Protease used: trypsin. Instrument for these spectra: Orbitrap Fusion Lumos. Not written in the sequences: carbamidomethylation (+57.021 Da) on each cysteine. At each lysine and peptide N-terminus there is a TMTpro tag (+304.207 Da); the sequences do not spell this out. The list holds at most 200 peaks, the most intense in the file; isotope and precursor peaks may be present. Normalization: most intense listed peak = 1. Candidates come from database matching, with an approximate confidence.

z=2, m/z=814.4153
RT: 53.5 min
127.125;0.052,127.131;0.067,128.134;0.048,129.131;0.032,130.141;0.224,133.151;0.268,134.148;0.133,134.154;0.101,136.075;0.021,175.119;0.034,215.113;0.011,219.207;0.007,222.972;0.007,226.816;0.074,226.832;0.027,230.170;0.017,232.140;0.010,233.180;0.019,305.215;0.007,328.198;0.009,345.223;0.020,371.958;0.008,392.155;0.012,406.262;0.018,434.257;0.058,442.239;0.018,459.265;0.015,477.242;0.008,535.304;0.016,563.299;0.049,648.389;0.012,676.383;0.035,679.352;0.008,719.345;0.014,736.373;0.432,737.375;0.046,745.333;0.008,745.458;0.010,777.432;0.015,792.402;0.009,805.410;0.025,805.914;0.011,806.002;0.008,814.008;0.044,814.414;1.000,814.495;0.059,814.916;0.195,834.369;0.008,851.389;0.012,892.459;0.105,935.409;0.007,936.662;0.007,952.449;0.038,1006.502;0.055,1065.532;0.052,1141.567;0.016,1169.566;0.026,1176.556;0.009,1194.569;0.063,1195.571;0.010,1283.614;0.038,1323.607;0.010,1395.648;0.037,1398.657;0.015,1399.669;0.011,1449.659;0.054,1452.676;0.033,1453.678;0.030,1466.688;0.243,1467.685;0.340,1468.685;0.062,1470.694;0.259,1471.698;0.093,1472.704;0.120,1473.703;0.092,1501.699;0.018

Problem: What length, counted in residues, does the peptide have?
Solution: 12 residues.

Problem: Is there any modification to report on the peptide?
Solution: Yes, the peptide carries deamidation on N5.

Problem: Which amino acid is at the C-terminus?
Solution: Arginine (R).

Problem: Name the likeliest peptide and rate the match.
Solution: EELTN(deam)GGYNIGR, confident, 99%

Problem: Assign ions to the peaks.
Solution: 127.125 (tag reporter) | 127.131 (tag reporter) | 128.134 (tag reporter) | 129.131 (tag reporter) | 130.141 (tag reporter) | 133.151 (tag reporter) | 134.148 (tag reporter) | 134.154 (tag reporter) | 136.075 (immonium Y) | 175.119 (y1) | 215.113 (y2-NH3) | 232.140 (y2) | 305.215 (intact tag) | 328.198 (y3-NH3) | 345.223 (y3) | 392.155 (internal GGYN) | 406.262 (a1) | 434.257 (b1) | 442.239 (y4-NH3) | 459.265 (y4) | 535.304 (a2) | 563.299 (b2) | 648.389 (a3) | 676.383 (b3) | 679.352 (y6) | 719.345 (y7-NH3) | 736.373 (y7) | 737.375 (y7 iso1) | 777.432 (b4) | 805.410 (precursor-H2O 2+) | 805.914 (precursor-H2O 2+ iso1) | 814.414 (precursor 2+) | 814.916 (precursor 2+ iso1) | 834.369 (y8-NH3) | 892.459 (b5) | 952.449 (y9) | 1006.502 (b7) | 1065.532 (y10) | 1141.567 (a8) | 1169.566 (b8) | 1176.556 (y11-H2O) | 1194.569 (y11) | 1195.571 (y11 iso1) | 1283.614 (b9)

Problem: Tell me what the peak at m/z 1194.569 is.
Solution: The peak at m/z 1194.569 comes from y11, that is, the last 11 residues (ELTNGGYNIGR), charge 1+.